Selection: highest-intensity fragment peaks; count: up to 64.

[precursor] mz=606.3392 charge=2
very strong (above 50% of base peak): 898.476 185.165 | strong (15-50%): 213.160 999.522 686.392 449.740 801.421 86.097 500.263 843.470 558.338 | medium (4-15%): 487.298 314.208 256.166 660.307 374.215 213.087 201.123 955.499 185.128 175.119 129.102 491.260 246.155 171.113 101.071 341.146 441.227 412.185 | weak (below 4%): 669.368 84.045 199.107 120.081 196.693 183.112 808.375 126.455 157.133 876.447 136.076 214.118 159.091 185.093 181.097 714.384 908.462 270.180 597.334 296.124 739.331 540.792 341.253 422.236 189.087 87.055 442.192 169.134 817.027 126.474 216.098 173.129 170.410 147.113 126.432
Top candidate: LVTPDQALQAR
How sure: 99%
Other contenders: -
Formula: C52H90N16O17 | Theoretical neutral mass: 1210.6670 Da | Bond coverage: 9 of 10 | Protein match: Beta-glucosidase cel3A (SMACR_04515, A0A8S8ZR20) | Residues: 472-482
Labelled peaks:
| m/z | ion |
|---|---|
| 84.05 | immonium Q-NH3 |
| 86.10 | immonium L/I |
| 101.07 | immonium Q |
| 157.13 | internal AL-CO |
| 171.11 | internal TP-CO |
| 173.13 | internal VT-CO |
| 175.12 | y1 |
| 181.10 | internal TP-H2O |
| 183.11 | internal VT-H2O |
| 185.09 | internal PD-CO |
| 185.13 | internal AL |
| 185.17 | a2 |
| 199.11 | internal TP |
| 201.12 | internal VT |
| 213.09 | internal PD |
| 213.16 | b2 |
| 246.16 | y2 |
| 314.21 | b3 |
| 341.15 | internal PDQ |
| 374.22 | y3 |
| 412.19 | internal PDQA |
| 441.23 | y8-NH3++ |
| 442.19 | internal TPDQ |
| 449.74 | y8++ |
| 487.30 | y4 |
| 491.26 | y9-H2O++ |
| 500.26 | y9++ |
| 540.79 | y10-H2O++ |
| 558.34 | y5 |
| 597.33 | p-H2O++ |
| 669.37 | y6-NH3 |
| 686.39 | y6 |
| 801.42 | y7 |
| 898.48 | y8 |
| 999.52 | y9 |

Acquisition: Biological source: Sordaria macrospora. Conditions of this sample: strain: R19027 (wild type); genotype: wild type; genome: PRJNA391581; material: mycelium; time: 7 days; medium: BMM liquid medium; method: trypsin digestion, pH 8. The peptides come from proteins digested with trypsin.